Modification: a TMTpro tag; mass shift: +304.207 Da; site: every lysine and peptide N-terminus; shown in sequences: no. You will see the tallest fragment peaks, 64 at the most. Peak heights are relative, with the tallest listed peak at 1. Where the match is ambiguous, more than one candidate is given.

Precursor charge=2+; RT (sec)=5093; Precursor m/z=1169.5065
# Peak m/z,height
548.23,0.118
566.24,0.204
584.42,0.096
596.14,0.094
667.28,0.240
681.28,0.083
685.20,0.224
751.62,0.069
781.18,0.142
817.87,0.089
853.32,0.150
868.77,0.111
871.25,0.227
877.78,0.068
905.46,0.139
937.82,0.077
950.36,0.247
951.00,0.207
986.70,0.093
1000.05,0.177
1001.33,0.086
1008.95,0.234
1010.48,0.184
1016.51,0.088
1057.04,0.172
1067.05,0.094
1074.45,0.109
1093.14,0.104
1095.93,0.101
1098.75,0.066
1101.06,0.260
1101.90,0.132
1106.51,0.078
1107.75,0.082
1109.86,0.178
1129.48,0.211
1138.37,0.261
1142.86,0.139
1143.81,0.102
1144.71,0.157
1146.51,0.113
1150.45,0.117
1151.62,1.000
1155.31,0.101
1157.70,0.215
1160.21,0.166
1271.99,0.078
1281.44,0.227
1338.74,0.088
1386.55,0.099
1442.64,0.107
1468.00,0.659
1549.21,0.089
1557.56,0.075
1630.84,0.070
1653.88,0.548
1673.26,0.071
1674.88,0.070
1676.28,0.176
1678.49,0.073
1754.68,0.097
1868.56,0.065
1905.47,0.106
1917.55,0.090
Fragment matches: 1653.88 = b_12 | 1138.37 = a_8 | 667.28 = b_3 | 871.25 = y_7 | 1281.44 = b_9 | 685.20 = y_6 | 1010.48 = b_6 | 853.32 = y_7-H2O | 781.18 = b_4 | 1442.64 = y_13 | 1905.47 = y_17 | 1754.68 = b_13 | 596.14 = b_2 | 1338.74 = b_10 | 1557.56 = y_14
Possible identities:
1. QYANDNGVDGEWTYDDAT, probability 99%
Modifications: only the fixed ones; Calculated mass: 2336.9994 Da; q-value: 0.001; Protein: Immunoglobulin G-binding protein G (spg, P06654); Protein positions: 258-275; Measured neutral mass: 2336.998 Da; Specificity: one end was not made by the enzyme; Stretches of unproven order: G7-D9, Y14-T18

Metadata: The sample was sourced from Mus musculus. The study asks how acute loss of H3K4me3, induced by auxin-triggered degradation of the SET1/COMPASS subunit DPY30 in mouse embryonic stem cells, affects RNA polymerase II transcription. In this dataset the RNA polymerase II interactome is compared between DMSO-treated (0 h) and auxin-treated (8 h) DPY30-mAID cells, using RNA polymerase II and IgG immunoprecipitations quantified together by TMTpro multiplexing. Conditions of this sample: strain: E14 embryonic stem cells, DPY30-mAID; material: cells; extract: immunoprecipitate; mixed conditions: vehicle (DMSO) 0 h and auxin 8 h; anti-RNA polymerase II and IgG control pull-downs. Cleavage enzyme: trypsin. Recorded with CID fragmentation (instrument: Orbitrap Fusion Lumos). Fragments were measured at unit resolution, so match them within 0.5 m/z.